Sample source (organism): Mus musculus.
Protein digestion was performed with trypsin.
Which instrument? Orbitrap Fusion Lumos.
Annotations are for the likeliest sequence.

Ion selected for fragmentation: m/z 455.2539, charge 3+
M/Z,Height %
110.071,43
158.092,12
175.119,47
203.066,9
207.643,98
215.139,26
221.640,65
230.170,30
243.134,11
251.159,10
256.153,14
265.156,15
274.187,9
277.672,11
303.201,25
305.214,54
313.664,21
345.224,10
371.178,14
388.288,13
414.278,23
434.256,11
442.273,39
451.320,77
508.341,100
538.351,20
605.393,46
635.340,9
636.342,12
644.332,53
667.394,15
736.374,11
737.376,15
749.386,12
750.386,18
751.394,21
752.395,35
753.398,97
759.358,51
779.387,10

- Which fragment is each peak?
  y1 (451.320), y2 (508.341), y3 (605.393), y3 2+ (303.201), b1 (442.273), b1 2+ (221.640), b2 2+ (265.156), b3 (644.332), b4 (759.358), b2-H2O 2+ (256.153), b3-H2O 2+ (313.664), b4-H2O 2+ (371.178), a1 (414.278), int(SD) (203.066), H immonium (110.071), cleaved tag (305.214)

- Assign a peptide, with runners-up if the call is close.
  (+304.21)-HSDDPGK(+304.21)
Probability: 99%

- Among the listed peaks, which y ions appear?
  y1, y2 and y3.

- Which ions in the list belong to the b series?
  b1, b2, b3 and b4.

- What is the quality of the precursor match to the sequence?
  Taking 455.2536 as the calculated m/z, the error equals +0.7 ppm.